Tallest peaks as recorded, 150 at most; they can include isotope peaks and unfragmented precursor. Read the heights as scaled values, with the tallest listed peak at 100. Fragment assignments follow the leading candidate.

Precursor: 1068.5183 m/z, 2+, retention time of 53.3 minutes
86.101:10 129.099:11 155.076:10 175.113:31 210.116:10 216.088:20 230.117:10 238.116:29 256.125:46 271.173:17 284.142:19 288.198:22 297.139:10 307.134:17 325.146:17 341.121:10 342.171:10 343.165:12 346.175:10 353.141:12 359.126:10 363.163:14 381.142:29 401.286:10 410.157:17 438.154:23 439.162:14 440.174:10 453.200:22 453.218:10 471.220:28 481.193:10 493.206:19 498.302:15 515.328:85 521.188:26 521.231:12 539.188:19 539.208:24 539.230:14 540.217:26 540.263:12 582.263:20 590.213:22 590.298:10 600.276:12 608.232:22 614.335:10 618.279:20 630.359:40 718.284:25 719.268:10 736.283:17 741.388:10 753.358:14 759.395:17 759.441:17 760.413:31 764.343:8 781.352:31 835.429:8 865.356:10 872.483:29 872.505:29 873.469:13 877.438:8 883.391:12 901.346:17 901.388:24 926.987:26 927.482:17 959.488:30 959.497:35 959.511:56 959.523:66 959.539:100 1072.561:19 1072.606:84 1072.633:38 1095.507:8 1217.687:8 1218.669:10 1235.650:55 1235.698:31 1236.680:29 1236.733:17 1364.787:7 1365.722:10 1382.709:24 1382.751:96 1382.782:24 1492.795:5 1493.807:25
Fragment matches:
y2 288.20
y3 401.29
y4 515.33
y5 630.36
y6 759.40
y7 872.48
y8 959.51
y9 1072.61
y10 1235.65
y11 1382.75
y16++ 926.99
b4 381.14
b5 438.15
b6 539.21
y2-NH3 271.17
y4-NH3 498.30
y6-H2O 741.39
y11-NH3 1365.72
y12-H2O 1492.80
b6-H2O 521.19
b7-H2O 608.23
b8-H2O 736.28
int(SQF) 363.16
int(PGTSQ) 471.22
b5 iso1 439.16
y16++ iso1 927.48
Sequence: [Gln->pyro-Glu]-QGDPGTSQFYLSLEDNLLR
P(correct): 99%
Chemical formula: C94H142N24O33 | Monoisotopic mass: 2135.0171 Da | Precursor error: +2.3 ppm | Bonds covered: 14 of 18 | Species: Helicobacter pylori | Order not shown by the fragments: Q1-D3, S7-Q8, L18-R19

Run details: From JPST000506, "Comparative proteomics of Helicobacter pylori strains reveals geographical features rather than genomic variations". Conditions of this sample: organism: Helicobacter pylori. Digested with trypsin.